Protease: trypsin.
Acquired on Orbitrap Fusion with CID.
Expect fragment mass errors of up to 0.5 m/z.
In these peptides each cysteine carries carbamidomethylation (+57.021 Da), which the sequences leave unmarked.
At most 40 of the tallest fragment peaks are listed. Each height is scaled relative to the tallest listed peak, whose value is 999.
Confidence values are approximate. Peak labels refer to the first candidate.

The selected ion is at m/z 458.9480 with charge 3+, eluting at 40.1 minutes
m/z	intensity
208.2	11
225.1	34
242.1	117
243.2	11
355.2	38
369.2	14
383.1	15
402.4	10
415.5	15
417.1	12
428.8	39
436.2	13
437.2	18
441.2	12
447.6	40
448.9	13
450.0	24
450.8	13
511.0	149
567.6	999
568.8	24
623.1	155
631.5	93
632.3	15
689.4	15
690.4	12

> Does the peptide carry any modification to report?
Negative.

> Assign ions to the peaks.
  511.0 y10²⁺
  567.6 y11²⁺
  631.5 y12²⁺
  242.1 b2
  355.2 b3
  623.1 y12-NH3²⁺
  225.1 b2-NH3

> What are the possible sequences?
LQLVGVGYKAQAK
Match confidence: very high

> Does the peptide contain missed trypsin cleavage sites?
1 missed, following K9.

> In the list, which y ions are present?
y10, y11 and y12.